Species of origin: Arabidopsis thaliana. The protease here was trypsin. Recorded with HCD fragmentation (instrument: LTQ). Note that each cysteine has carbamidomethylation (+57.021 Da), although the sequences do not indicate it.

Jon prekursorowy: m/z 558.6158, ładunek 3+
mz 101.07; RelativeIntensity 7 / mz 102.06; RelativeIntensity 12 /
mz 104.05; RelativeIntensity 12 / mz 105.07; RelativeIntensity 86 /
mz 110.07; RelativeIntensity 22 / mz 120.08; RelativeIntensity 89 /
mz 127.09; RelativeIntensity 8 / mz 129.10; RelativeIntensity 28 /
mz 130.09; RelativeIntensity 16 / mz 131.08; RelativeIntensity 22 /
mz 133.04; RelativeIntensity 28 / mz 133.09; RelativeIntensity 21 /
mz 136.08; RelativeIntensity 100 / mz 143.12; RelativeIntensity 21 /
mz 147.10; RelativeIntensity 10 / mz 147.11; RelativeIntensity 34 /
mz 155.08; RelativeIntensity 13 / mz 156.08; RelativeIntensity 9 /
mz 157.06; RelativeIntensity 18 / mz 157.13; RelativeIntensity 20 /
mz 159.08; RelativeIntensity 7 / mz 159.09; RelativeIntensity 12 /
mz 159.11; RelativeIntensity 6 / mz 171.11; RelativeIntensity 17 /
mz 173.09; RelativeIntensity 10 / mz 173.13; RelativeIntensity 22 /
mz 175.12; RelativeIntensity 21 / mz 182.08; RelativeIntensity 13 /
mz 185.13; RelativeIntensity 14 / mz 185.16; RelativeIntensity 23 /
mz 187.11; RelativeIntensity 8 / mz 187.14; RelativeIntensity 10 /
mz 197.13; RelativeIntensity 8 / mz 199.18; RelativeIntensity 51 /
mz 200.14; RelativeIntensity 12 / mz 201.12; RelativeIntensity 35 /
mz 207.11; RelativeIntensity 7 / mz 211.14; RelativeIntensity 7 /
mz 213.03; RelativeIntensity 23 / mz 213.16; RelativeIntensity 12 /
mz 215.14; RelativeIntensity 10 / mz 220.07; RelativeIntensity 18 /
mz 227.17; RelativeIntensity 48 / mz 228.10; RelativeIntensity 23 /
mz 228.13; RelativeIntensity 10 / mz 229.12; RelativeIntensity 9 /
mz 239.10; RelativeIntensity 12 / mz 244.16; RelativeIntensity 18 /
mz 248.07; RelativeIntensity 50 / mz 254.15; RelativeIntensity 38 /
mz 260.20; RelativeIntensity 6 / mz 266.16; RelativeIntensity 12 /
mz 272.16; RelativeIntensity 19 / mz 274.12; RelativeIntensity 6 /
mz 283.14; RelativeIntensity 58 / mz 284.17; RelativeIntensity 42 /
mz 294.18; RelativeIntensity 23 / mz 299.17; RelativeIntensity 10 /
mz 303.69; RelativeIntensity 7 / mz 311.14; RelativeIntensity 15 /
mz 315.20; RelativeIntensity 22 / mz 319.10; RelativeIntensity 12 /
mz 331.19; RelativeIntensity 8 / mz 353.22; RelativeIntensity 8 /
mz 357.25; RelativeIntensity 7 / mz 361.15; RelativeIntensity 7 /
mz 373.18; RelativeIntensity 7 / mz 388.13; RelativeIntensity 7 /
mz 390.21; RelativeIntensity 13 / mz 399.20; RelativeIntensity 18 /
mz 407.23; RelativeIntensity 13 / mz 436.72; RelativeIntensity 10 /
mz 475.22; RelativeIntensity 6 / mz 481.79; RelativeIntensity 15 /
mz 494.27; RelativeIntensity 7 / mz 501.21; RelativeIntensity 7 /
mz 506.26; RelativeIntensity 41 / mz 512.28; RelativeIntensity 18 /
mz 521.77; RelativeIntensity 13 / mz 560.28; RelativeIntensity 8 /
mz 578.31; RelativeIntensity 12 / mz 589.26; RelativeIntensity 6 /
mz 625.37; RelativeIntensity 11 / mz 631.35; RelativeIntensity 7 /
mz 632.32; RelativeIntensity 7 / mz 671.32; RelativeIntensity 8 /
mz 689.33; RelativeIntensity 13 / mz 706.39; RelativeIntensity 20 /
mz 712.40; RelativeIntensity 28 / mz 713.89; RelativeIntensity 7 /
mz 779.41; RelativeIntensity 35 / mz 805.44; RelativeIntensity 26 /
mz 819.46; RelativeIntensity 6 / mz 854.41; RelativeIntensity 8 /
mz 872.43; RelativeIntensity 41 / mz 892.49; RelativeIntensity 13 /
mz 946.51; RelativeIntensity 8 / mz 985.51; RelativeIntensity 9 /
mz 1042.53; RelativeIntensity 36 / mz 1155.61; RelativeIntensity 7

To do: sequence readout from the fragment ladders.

Neutral precursor mass: 1672.826 Da, from m/z 558.6158 at charge 3+.

Reading from the C-terminal end, the y series starts at water plus a proton (19.018):
y1 147.11: +128.09 = K
y2 284.17: +137.06 = H
y3 399.20: +115.03 = D
y4 512.28: +113.08 = L/I
y5 625.37: +113.09 = L/I
y6 712.40: +87.03 = S
y7 872.43: +160.03 = C(+57.02)
y8 985.51: +113.08 = L/I
y9 1042.53: +57.02 = G
y10 1155.61: +113.08 = L/I
Intact peptide (MH+) less the final y ion: 518.22 = a gap, left open

b ladder, starting at 1.007 for a proton, read from the N-terminus:
b2 248.07: +247.06 = perhaps C(+57.02) + S (order unknown)
b3 319.10: +71.03 = A
b? 689.33: +370.23 = a gap, left open

Given the precursor mass, the b ion at 319.10 and the y ion at 1155.61 break bonds that are 200.13 apart: perhaps L/I + S, or T + V (order unknown)

Partial sequence: (247.06 Da)A(200.13 Da)LGLCSLLDHK. L stands for leucine or isoleucine, which have the same mass.

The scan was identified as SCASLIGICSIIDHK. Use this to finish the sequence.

SC(cam) accounts for the 247.06 gap (calc. 247.063).
SL accounts for the 200.13 gap (calc. 200.116).
Peptide mass: 1672.828 Da (calculated).

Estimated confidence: 99%
Peak labels:
248.07: b(2)
284.17: y(2)
872.43: y(7)
254.15: int(ASL-H2O)
1042.53: y(9)
147.11: y(1)
129.10: y(1)-H2O
133.04: immonium C(cam)
712.40: y(6)
110.07: immonium H
272.16: int(ASL)
399.20: y(3)
512.28: y(4)
220.07: a(2)
130.09: y(1)-NH3
521.77: y(9)++
689.33: b(7)
578.31: y(10)++
319.10: b(3)
266.16: y(2)-H2O
625.37: y(5)
436.72: y(7)++
985.51: y(8)
671.32: b(7)-H2O
854.41: y(7)-H2O
494.27: y(4)-H2O
361.15: int(ICS)
388.13: b(4)-H2O
713.89: y(13)++
501.21: b(5)-H2O
1155.61: y(10)